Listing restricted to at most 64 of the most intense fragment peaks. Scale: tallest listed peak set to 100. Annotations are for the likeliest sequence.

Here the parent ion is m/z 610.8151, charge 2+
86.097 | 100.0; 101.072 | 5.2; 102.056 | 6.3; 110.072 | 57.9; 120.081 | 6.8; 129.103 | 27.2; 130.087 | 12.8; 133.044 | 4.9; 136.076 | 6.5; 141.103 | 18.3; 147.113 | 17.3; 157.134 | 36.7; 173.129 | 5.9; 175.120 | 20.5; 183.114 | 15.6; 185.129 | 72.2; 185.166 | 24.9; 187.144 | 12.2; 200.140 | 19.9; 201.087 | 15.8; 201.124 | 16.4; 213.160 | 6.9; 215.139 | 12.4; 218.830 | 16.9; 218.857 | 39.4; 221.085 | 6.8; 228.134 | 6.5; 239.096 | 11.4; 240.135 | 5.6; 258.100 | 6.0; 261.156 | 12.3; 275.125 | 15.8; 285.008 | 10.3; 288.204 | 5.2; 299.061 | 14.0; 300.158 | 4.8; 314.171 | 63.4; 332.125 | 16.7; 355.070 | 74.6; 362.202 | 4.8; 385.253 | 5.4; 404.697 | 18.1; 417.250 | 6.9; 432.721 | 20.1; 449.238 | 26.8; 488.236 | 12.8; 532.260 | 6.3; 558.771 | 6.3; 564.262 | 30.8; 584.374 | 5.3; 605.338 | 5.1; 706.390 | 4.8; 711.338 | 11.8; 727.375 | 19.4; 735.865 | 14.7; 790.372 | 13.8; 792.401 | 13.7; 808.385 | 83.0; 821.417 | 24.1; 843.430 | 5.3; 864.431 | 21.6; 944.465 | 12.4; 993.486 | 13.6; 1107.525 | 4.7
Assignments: y1 +K = 147.113; y2 +N = 261.156; y3 +T = 362.202; y4 +S = 449.238; y5 +N[+0.9840] = 564.262; y6 +F = 711.338; y7 +P = 808.385; y7(2+) = 404.697; y10 +AEV = 1107.525; b2 +IA = 185.129; b3 +E = 314.171; y1-18 = 129.103; y1-17 = 130.087; y7-18 = 790.372; a2 = 157.134; AE internal = 201.087; AEV internal = 300.158; immonium L/I = 86.097; immonium E = 102.056; immonium F = 120.081
Match: IAEVPFN[+0.9840]STNK
Confidence in the match: 99%
PTMs: deamidation on N7
Calculated mass: 1219.6085 Da
Precursor mass error: +5.9 ppm
Bonds covered: 10 of 10
Measured neutral mass: 1219.616 Da
Order not shown by the fragments: none

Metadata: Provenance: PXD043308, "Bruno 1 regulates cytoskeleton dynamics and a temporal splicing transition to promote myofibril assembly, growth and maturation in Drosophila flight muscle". The sample was obtained from Drosophila melanogaster. The sample: material: flight muscle. Digestion enzyme: trypsin. The mass spectrometer used was Q Exactive HF, with HCD as the fragmentation method.